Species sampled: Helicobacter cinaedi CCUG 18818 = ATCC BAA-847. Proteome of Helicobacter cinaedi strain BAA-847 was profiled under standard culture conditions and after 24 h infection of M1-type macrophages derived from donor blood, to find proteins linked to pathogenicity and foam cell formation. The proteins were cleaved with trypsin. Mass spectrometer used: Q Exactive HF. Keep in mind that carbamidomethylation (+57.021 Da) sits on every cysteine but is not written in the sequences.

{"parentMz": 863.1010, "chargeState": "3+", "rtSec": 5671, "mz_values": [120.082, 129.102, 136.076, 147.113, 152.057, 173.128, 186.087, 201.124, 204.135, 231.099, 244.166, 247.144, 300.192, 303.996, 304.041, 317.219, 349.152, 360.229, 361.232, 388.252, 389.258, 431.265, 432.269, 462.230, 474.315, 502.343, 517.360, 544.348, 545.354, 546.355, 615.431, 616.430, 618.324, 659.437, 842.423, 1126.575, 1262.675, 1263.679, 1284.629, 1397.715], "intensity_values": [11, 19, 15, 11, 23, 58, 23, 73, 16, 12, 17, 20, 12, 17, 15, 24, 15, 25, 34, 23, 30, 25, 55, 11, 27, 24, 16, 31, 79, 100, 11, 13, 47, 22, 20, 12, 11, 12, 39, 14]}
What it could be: {"SLVTEINM(ox)GGTAIGTGINSHPNYPK": "probable"}
Molecular formula: C111H179N31O38S; Calculated monoisotopic mass: 2586.2748 Da; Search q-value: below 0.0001; Species: Helicobacter cinaedi; Neutral mass: 2586.281 Da
Peak identities: 129.102 y1-H2O, 136.076 imm(Y), 147.113 y1, 173.128 a2, 201.124 b2, 244.166 y2, 300.192 b3, 618.324 y5, 842.423 y7, 1126.575 y10, 1284.629 y12, 1397.715 y13